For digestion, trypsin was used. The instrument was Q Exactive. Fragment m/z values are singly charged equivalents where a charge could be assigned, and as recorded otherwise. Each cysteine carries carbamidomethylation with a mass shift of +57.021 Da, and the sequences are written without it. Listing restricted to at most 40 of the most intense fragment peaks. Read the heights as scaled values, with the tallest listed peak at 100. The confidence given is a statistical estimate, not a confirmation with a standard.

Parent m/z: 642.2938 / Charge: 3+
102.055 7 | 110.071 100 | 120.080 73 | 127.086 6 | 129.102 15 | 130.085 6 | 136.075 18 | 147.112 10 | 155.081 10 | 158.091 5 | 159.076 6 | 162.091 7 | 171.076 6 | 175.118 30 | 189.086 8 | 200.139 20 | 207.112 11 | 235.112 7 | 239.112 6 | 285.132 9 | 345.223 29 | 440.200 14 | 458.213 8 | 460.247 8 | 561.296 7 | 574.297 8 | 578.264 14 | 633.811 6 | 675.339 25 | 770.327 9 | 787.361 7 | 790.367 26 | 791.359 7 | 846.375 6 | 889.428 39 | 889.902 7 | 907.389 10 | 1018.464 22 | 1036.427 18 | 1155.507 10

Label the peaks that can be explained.
110.071 is imm. H, 120.080 is imm. F, 889.428 is y8, 175.118 is y1, 345.223 is y3, 790.367 is y7, 675.339 is y6, 1018.464 is y9, 1036.427 is b8, 578.264 is y10++, 207.112 is a2, 907.389 is b7, 285.132 is internal HF, 770.327 is b6, 460.247 is y4, 561.296 is y5, 102.055 is imm. E, 235.112 is b2, 158.091 is y1-NH3

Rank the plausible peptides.
  FSNHFHHEVDNTDAVR, probability 99%

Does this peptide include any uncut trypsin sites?
None present.

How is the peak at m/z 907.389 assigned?
The ion observed at m/z 907.389 is b7. It represents the first 7 residues (FSNHFHH), charge 1+.